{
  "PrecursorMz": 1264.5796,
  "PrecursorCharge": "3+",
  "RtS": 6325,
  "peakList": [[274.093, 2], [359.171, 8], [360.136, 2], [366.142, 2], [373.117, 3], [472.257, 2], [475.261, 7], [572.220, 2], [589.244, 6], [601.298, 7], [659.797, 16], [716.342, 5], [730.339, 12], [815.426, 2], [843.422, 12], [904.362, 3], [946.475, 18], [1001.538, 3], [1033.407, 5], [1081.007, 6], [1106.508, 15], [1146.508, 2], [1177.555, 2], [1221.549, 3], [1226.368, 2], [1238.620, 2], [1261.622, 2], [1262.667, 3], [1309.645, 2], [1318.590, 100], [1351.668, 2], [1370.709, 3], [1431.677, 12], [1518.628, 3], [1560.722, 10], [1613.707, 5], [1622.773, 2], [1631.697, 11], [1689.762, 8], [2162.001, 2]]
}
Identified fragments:
475.261	y4
946.475	y8
1106.508	y9 +C[Carbamidomethyl]
1221.549	y10 +D
1318.590	y11 +P
659.797	y11 2+
1431.677	y12 +L
716.342	y12 2+
1560.722	y13 +E
1689.762	y14 +E
1081.007	y18 2+
589.244	b5
904.362	b7 +WE
1033.407	b8 +E
1146.508	b9 +L
1518.628	b12 +EDQ
1631.697	b13 +L
373.117	b3-NH3
572.220	b5-NH3
1613.707	b13-H2O
359.171	int. PNF
360.136	int. C[Carbamidomethyl]QA
472.257	int. LPNF
601.298	int. PNFLE
730.339	int. PNFLEE
Peptide: TQC[Carbamidomethyl]QAWEELEDQLPNFLEELPDC[Carbamidomethyl]PC[Carbamidomethyl]TLTQAR [strong, 90%]
Modifications: carbamidomethylation on C3, carbamidomethylation on C23 and carbamidomethylation on C25
Chemical formula: C161H247N43O57S3
Calculated monoisotopic mass: 3790.6913 Da
Precursor error: +6.8 ppm
Bonds covered: 14 of 30
From protein: Sushi domain-containing protein 2 (SUSD2, Q9UGT4)
Organism: Homo sapiens
Observed mass: 3790.717 Da
Residues whose order the peaks leave open: T1-A5, W6-E7, E10-Q12, P14-L17, P24-L27, T28-R31

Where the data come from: Sample: Homo sapiens. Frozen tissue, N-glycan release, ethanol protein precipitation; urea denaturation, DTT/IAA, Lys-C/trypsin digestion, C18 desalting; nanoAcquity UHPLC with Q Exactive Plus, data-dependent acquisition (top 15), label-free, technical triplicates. Recorded for this sample: material: lung tissue; clinical group: adjacent non-malignant lung tissue; method: nanoLC-MS/MS, Q Exactive Plus, data-dependent, label-free. Proteins were proteolysed with trypsin. How were the ions fragmented? By HCD.